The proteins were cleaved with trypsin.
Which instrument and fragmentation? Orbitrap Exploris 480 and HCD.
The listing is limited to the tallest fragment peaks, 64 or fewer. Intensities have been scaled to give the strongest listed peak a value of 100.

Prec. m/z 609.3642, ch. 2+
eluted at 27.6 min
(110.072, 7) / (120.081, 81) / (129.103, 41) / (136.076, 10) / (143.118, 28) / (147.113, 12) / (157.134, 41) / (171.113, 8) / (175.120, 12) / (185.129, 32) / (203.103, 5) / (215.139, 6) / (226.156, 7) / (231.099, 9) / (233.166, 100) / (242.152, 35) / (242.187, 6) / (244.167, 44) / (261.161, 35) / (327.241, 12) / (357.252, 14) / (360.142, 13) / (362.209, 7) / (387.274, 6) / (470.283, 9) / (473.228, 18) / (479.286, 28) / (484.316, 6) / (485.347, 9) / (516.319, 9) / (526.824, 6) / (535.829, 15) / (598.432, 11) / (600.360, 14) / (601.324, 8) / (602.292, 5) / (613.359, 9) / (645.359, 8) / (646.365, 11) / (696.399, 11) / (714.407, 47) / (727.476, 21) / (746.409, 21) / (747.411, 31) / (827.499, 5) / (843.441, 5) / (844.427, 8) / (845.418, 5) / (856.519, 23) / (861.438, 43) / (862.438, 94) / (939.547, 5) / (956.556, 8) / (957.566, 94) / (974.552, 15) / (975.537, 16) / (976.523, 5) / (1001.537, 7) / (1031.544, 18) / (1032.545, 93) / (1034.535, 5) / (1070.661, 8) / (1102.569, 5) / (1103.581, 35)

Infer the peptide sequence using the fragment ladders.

From precursor m/z 609.3642 and charge 2+, the neutral mass comes to 1216.714 Da.

For the y series, read from the C-terminus and start from water plus a proton (19.018):
y1 147.113: +128.095 = K
y2 244.167: +97.054 = P
y3 357.252: +113.085 = L/I
y4 485.347: +128.095 = K
y5 598.432: +113.085 = L/I
y6 727.476: +129.044 = E
y7 856.519: +129.043 = E
y8 957.566: +101.047 = T
Subtracting the last y ion from MH+: 260.16 = a gap (could be F + L/I, in either order)

The b series goes from the N-terminus, and its starting value is a proton (1.007):
b2 261.161: +260.154 = a gap (could be F + L/I, in either order)
b3 362.209: +101.048 = T
b? 974.552: +612.343 = an unassigned stretch
Delta (MH+ - H2O - last b): 225.16 = a gap (could be K + P, in either order)

Result: <gap 260.154>TEELKLPK, incomplete where a mass is shown. Read L as L or I.

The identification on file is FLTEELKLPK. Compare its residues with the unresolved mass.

The gap of 260.154 is FL, calculated 260.152.
The peptide's calculated mass is 1216.707 Da.

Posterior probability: 0.99
What each peak is: 120.081 is immonium F, 129.103 is y1-H2O, 147.113 is y1, 203.103 is int. TE-CO, 215.139 is int. LT, 226.156 is y2-H2O, 231.099 is int. TE, 233.166 is a2, 242.187 is int. LK, 244.167 is y2, 261.161 is b2, 357.252 is y3, 360.142 is int. TEE, 362.209 is b3, 470.283 is y8-H2O++, 473.228 is int. LTEE, 479.286 is y8++, 484.316 is int. ELKL, 485.347 is y4, 526.824 is y9-H2O++, 535.829 is y9++, 598.432 is y5, 600.360 is p-H2O++, 727.476 is y6, 856.519 is y7, 939.547 is y8-H2O, 956.556 is b8-H2O, 957.566 is y8, 974.552 is b8
Apparently also in the isolation window: LAGIDTEEVLR (2+), giving 175.120 is y1, 185.129 is b2, 242.152 is b3, 387.274 is y3, 516.319 is y4, 645.359 is y5, 746.409 is y6, 861.438 is y7, 1031.544 is y9